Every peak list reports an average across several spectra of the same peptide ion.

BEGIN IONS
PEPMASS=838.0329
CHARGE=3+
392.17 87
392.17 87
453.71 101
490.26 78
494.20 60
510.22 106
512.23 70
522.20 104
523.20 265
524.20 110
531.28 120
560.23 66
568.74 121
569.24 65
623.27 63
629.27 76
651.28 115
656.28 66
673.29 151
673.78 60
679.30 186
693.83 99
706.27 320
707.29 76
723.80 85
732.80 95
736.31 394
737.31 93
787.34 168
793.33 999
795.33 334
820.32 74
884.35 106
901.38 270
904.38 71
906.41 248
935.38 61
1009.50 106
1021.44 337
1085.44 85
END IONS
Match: QSFFYNNPSC(cam)FVDLGGGVMGC(cam)R, probability 0.99
Formula: C109H158N30O33S3; Monoisotopic mass: 2511.0770 Da; Explained intensity: 76%; Bond coverage: 13 of 21
Annotation: y3+ = 392.17, y4+ = 523.20, y6+ = 679.30, y7+ = 736.31, y8+ = 793.33, y9+ = 906.41, y9++ = 453.71, y10+ = 1021.44, y21+++ = 795.33, b4+ = 510.22, b5+ = 673.29, b6+ = 787.34, b7+ = 901.38, b9+ = 1085.44, b5-NH3+ = 656.28, b7-NH3+ = 884.35, int SC(cam)FV = 494.20, int C(cam)FVD = 522.20, int PSC(cam)FVD = 706.27, y4+ isotope = 524.20, int PSC(cam)FVD isotope = 707.29, y7+ isotope = 737.31

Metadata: The specimen is from Zea mays. How were the ions fragmented? By CID.